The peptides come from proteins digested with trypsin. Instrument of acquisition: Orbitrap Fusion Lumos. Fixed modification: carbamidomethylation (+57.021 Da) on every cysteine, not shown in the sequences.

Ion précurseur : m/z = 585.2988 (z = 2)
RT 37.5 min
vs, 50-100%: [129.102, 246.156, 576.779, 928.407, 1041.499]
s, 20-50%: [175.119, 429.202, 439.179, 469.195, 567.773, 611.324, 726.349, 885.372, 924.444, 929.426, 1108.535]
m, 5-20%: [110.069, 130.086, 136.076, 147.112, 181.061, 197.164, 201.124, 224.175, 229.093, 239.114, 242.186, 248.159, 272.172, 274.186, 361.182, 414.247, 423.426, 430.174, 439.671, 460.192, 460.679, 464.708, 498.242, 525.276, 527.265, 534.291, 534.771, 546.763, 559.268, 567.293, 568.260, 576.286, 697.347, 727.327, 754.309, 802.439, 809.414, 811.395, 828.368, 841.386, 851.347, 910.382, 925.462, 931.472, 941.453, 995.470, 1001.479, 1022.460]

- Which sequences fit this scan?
  1. KLSDDLHDAR, probability 0.99

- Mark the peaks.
  110.069 imm(H); 175.119 y1; 201.124 int. LS; 224.175 b2-H2O; 242.186 b2; 246.156 y2; 361.182 y3; 464.708 y8 2+; 498.242 y4; 559.268 b5; 576.286 p-H2O 2+; 576.779 p-NH3 2+; 611.324 y5; 726.349 y6; 809.414 b7; 841.386 y7; 924.444 b8; 928.407 y8; 995.470 b9; 1041.499 y9

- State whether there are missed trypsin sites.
  It contains 1, located after K1.

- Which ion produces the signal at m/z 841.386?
  For m/z 841.386, the assignment is y7: the last 7 residues (DDLHDAR), charge 1+.

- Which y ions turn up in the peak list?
  y1, y2, y3, y4, y5, y6, y7, y8 and y9.